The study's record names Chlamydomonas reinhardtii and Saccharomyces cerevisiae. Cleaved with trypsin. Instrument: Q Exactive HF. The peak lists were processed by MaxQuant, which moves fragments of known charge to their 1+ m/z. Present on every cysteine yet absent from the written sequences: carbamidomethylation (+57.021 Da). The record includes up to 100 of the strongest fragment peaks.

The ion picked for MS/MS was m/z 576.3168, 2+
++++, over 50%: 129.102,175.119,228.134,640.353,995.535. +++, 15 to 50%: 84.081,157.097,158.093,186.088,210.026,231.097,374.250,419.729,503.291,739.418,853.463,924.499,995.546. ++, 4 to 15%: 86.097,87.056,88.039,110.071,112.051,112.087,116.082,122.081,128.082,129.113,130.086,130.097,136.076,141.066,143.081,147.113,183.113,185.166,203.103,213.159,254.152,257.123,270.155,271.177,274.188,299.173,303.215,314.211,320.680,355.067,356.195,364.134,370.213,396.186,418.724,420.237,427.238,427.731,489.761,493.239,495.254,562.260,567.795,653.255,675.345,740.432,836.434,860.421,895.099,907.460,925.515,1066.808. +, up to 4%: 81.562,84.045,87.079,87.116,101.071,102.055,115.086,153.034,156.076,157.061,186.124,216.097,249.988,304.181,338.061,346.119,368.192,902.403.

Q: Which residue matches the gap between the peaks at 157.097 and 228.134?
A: A residue mass of 71.037, that of alanine (A), matches the observed gap of 71.037.

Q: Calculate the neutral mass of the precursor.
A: 1150.619 Da, from (m/z − 1.00728) × 2.

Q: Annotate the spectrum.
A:
175.119,y1
303.215,y2
374.250,y3
503.291,y4
640.353,y5
320.680,y5^2
739.418,y6
370.213,y6^2
853.463,y7
427.238,y7^2
924.499,y8
995.535,y9
157.097,b2
228.134,b3
299.173,b4
158.093,y1-NH3
836.434,y7-NH3
418.724,y7-NH3^2
489.761,y9-NH3^2
396.186,b5-NH3
495.254,b6-NH3
129.102,a2
271.177,a4
115.086,int(AA-CO)
143.081,int(AA)
186.088,int(AN)
257.123,int(AAN)
356.195,int(VAAN)
84.045,immonium E-H2O
84.081,immonium K-NH3
87.056,immonium N
102.055,immonium E
110.071,immonium H
112.087,immonium R-NH3
129.113,immonium R

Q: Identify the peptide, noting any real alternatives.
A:
  GVAANVHEAKR 99%

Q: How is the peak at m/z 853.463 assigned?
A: m/z 853.463 is assigned as y7, that is, the last 7 residues (NVHEAKR), charge 1+.

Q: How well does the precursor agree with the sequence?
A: The theoretical m/z is 576.3176, which gives an error of -1.4 ppm.